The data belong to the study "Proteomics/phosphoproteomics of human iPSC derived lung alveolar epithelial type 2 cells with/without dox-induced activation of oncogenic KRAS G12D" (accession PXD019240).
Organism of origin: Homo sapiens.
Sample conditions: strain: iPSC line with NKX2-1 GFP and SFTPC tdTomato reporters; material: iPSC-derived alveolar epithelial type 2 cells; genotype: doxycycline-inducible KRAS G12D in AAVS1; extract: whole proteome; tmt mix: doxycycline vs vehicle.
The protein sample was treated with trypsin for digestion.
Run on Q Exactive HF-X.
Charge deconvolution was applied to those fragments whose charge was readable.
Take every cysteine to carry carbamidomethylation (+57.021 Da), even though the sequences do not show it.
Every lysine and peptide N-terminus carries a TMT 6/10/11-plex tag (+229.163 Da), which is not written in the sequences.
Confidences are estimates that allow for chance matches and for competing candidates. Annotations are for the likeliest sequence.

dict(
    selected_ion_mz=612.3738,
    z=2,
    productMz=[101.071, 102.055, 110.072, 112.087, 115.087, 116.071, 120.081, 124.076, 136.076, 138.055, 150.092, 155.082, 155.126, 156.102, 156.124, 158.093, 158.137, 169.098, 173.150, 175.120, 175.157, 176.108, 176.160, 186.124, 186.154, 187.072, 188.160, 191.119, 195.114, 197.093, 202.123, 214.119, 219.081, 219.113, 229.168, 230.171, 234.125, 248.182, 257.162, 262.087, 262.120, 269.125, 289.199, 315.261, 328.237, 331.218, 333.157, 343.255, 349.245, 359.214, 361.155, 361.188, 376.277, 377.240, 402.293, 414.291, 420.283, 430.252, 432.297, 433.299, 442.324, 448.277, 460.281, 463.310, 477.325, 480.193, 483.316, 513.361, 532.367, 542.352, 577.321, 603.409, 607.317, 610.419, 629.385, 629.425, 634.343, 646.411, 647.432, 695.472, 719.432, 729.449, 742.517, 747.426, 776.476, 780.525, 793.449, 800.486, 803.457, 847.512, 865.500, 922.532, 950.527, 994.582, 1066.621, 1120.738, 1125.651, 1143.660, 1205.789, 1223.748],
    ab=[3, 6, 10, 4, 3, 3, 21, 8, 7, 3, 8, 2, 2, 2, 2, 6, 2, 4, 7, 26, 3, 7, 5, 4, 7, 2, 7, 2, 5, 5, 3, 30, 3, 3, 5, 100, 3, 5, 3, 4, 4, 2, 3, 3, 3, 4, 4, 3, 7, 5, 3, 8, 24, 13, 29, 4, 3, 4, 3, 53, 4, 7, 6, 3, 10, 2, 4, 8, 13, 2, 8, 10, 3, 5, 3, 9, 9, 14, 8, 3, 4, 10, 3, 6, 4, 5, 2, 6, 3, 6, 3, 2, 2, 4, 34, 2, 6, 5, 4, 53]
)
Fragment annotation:
Imm-E 102.055
Imm-F 120.081
intact tag 230.171
a1 349.245
y1 376.277
b1 377.240
a2 420.283
b2 448.277
y2 477.325
b3 577.321
y4-H2O 629.425
b4 634.343
y4 647.432
a5 719.432
b5 747.426
y5 776.476
y6 847.512
precursor 1223.748
Best hit: FAEGITK (confident, 98%)
PTMs: only the fixed ones
Formula: C51[13C]8H96N10[15N]2O15
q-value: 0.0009
Source protein: Exosome RNA helicase MTR4 (MTREX, P42285)
Species: Homo sapiens
Precursor neutral mass: 1222.733 Da